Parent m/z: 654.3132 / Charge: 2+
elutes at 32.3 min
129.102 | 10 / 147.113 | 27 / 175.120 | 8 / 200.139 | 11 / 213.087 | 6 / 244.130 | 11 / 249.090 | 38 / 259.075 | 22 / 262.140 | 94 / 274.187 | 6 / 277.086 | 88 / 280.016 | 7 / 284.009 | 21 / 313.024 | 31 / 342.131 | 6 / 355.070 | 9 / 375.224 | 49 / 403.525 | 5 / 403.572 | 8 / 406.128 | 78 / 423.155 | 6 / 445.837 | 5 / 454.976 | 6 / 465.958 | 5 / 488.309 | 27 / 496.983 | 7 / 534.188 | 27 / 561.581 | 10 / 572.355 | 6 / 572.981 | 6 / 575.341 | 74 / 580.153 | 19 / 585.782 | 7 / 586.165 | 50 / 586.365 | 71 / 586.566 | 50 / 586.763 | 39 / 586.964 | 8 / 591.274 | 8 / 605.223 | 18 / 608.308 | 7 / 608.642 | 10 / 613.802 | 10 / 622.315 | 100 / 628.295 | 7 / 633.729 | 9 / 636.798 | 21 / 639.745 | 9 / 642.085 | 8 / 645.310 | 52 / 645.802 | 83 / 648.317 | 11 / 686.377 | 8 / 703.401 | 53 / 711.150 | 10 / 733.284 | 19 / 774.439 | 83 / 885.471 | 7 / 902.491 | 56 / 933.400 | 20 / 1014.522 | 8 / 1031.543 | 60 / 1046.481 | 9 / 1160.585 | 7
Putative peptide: M(+15.99)EEQAQSLIDK (confident, 99%)
Calculated monoisotopic mass: 1306.6075 Da
Mass error: +3.3 ppm
Share of listed intensity explained: 69%
From protein: U1 small nuclear ribonucleoprotein C (SNRPC, P09234)
Protein positions: 42-52
Taxon: Homo sapiens
Order not shown by the fragments: none
Marked peaks:
147.113,y1
262.140,y2
375.224,y3
488.309,y4
575.341,y5
703.401,y6
774.439,y7
902.491,y8
1031.543,y9
1160.585,y10
277.086,b2
406.128,b3
534.188,b4
605.223,b5
733.284,b6
933.400,b8
1046.481,b9
129.102,y1-H2O
244.130,y2-H2O
686.377,y6-NH3
885.471,y8-NH3
213.087,b2-CH4SO
259.075,b2-H2O
342.131,b3-CH4SO
249.090,a2
622.315,precursor-CH4SO++
645.310,precursor-H2O++
645.802,precursor-NH3++

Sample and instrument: Sample origin: Homo sapiens. Fragmentation: HCD.